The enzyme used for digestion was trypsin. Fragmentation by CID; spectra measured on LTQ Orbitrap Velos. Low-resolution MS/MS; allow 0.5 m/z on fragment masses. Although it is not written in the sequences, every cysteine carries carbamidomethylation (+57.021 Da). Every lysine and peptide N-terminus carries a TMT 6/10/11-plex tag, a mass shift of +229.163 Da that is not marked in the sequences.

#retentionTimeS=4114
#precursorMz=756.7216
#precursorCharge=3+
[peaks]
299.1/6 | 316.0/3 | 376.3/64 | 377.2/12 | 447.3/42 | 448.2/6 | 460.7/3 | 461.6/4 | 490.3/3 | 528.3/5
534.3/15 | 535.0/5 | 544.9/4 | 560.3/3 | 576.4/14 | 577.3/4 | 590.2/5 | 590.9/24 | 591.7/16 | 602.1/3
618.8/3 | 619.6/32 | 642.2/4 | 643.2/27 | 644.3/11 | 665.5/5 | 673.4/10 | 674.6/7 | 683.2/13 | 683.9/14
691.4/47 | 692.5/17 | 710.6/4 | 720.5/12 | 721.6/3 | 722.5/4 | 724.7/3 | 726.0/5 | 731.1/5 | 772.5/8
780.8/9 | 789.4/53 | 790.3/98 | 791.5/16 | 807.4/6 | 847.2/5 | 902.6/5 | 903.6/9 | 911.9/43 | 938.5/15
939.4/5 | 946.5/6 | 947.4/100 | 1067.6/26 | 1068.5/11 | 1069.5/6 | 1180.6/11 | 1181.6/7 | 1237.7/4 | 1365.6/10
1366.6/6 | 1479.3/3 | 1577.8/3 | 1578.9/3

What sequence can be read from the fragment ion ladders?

At charge 3+, a precursor m/z of 756.7216 gives a neutral mass of 2267.143 Da.

y series, read from the C-terminus, starting from water plus a proton (19.018):
y1 376.3: +357.3 = K(+229.16)
y2 447.3: +71.0 = A
y3 576.4: +129.1 = E
y4 691.4: +115.0 = D
y6 903.6: +212.2 = a gap consistent with D + P, or L/I + V
From the last y ion to the whole peptide (MH+): 1364.6 = an unresolved gap

From a start of one proton (1.007), the b ions read from the N-terminal end:
b2 490.3: +489.3 = a gap consistent with E + M, or F + L/I, or L/I + M(+15.99), or P + Y, after taking off the terminal +229.16
b4 720.5: +230.2 = a gap consistent with D + D, or E + T, or M + V
b5 807.4: +86.9 = S
b6 938.5: +131.1 = M
b7 1067.6: +129.1 = E
b8 1180.6: +113.0 = L/I
b9 1237.7: +57.1 = G
b10 1365.6: +127.9 = Q
b12 1577.8: +212.2 = a gap consistent with D + P, or L/I + V

From these steps alone: {489.3}{230.2}SMELGQ{212.2}DEAK. L is written for L/I.

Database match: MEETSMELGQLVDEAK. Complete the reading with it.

- (tmt)-ME: calculated 489.246, observed 489.3
- ET: calculated 230.090, observed 230.2
- LV: calculated 212.152, observed 212.2
Calculated mass 2267.143 Da; observed 2267.143 Da.

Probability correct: 99%
Fragment annotation: 947.4 -> b15^2, 376.3 -> y1, 789.4 -> b12^2 or b5-H2O, 691.4 -> y4, 911.9 -> b14^2, 447.3 -> y2, 619.6 -> b9^2, 1067.6 -> b7, 590.9 -> b8^2, 692.5 -> y4 isotope, 534.3 -> b7^2, 938.5 -> b6, 576.4 -> y3, 683.2 -> b10^2, 377.2 -> y1 isotope, 720.5 -> b4, 1068.5 -> b7 isotope, 1180.6 -> b8, 1365.6 -> b10, 673.4 -> y4-H2O, 903.6 -> y6, 772.5 -> y5-H2O, 1181.6 -> b8 isotope, 807.4 -> b5, 448.2 -> y2 isotope, 1366.6 -> b10 isotope, 902.6 -> b14-H2O^2, 939.4 -> b6 isotope, 577.3 -> y3 isotope, 1237.7 -> b9, 544.9 -> y8^2, 722.5 -> y11-H2O^2, 721.6 -> b4 isotope, 490.3 -> b2, 1577.8 -> b12, 1578.9 -> b12 isotope